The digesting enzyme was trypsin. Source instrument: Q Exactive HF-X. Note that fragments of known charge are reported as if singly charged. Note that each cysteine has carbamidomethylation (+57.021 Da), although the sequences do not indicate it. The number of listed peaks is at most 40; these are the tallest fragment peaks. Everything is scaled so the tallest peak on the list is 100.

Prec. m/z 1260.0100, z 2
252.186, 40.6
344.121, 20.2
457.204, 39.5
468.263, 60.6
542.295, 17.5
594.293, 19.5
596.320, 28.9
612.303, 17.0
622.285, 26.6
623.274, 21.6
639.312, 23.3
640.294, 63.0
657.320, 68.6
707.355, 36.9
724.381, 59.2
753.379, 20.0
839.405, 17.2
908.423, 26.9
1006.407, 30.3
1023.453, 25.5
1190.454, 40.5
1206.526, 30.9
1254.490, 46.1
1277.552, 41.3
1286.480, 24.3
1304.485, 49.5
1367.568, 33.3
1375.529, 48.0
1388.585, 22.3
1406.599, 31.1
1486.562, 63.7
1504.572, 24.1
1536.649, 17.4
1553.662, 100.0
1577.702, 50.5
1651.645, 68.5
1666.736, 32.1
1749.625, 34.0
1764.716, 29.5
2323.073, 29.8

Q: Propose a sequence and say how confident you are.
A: LSLNNDIFEANS[Phospho]DS[Phospho]DQQSETK[Label:2H(4)]
Estimated confidence: very strong, 99%
Other possibilities: n/a

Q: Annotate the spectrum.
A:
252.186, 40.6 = y2
344.121, 20.2 = int(NND)
457.204, 39.5 = int(LNND)
468.263, 60.6 = y4
542.295, 17.5 = b5
594.293, 19.5 = unknown
596.320, 28.9 = y5
612.303, 17.0 = unknown
622.285, 26.6 = unknown
623.274, 21.6 = unknown
639.312, 23.3 = b6-H2O
640.294, 63.0 = b6-NH3
657.320, 68.6 = b6
707.355, 36.9 = y6-NH3
724.381, 59.2 = y6
753.379, 20.0 = b7-NH3
839.405, 17.2 = y7
908.423, 26.9 = y8-H3PO4
1006.407, 30.3 = y8
1023.453, 25.5 = y9-H3PO4
1190.454, 40.5 = y10-H3PO4
1206.526, 30.9 = unknown
1254.490, 46.1 = unknown
1277.552, 41.3 = unknown
1286.480, 24.3 = unknown
1304.485, 49.5 = y11-H3PO4
1367.568, 33.3 = unknown
1375.529, 48.0 = y12-H3PO4
1388.585, 22.3 = unknown
1406.599, 31.1 = unknown
1486.562, 63.7 = unknown
1504.572, 24.1 = y13-H3PO4
1536.649, 17.4 = unknown
1553.662, 100.0 = unknown
1577.702, 50.5 = unknown
1651.645, 68.5 = y14-H3PO4
1666.736, 32.1 = unknown
1749.625, 34.0 = y14
1764.716, 29.5 = y15-H3PO4
2323.073, 29.8 = unknown

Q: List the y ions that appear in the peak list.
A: y2, y4, y5, y6, y7, y8 and y14.